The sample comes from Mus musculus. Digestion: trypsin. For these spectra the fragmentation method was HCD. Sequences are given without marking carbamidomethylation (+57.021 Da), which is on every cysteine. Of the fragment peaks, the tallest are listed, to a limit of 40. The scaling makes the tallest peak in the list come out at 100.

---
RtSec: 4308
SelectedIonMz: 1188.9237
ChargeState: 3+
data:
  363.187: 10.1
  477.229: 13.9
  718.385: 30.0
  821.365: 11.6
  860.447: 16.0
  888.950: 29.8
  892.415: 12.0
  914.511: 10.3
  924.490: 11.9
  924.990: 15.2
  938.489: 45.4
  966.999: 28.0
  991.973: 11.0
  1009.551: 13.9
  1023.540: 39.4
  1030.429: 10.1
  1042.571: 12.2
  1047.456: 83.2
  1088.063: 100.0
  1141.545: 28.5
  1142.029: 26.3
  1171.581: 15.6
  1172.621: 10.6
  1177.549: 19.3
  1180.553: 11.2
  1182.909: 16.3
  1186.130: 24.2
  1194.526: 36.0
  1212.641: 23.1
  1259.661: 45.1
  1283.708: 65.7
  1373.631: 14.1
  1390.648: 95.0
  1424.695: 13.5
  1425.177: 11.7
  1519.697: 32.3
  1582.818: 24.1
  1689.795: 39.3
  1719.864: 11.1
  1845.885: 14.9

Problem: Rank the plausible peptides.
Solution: GIYLRDPVQVAAPSDHGVGIEPVFPENTENSEK
Match confidence: 0.99
Runners-up: none found

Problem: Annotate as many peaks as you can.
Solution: b21^2 1088.063, y12 1390.648, y9 1047.456, b12 1283.708, b18^2 938.489, b24^2 1259.661, b20^2 1023.540, y15 1689.795, y10 1194.526, y13 1519.697, b6 718.385, b17^2 888.950, y21^2 1141.545, b19^2 966.999, b23^2 1186.130, b15 1582.818, p-H2O^3 1182.909, b16^2 860.447, y17 1845.885, y12-NH3 1373.631, y4 477.229, b9 1042.571, y7 821.365, b16 1719.864, y18^2 991.973, b8 914.511, y3 363.187, y9-NH3 1030.429